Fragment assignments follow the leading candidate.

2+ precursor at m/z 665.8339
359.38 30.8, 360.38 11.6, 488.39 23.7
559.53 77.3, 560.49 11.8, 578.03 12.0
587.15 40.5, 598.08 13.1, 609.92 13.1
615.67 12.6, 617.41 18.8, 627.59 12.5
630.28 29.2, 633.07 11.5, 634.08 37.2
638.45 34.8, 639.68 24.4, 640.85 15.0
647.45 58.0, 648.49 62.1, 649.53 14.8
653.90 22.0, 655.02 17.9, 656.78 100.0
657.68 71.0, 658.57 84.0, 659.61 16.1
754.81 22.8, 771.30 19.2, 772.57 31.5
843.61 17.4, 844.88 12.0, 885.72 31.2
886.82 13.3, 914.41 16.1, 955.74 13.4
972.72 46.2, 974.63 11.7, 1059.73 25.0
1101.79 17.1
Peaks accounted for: y3 +SPR 359.38, y4 +E 488.39, y5 +A 559.53, y6 +V 658.57, y8 +NI 885.72, y10 +SE 1101.79, y11(2+) +A 587.15, b8 772.57, b9 +A 843.61, b10 +E 972.72, b11 +S 1059.73, prec-H2O(2+) 656.78, y6 13C 659.61, y8 13C 886.82
Top hit: SAASENIVAESPR
Probability correct: 99%
Formula: C54H91N17O22
Bonds covered: 8 of 12
Measured neutral mass: 1329.653 Da

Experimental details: The biological material was derived from Selaginella moellendorffii. Sample conditions: run type: fraction series; material: green tissue; extract: native protein extract, size exclusion chromatography; fraction: SEC fraction 03. The proteins underwent trypsin digestion. Tandem mass spectra were obtained on Orbitrap Fusion Lumos. Fragments were measured at unit resolution, so match them within 0.5 m/z.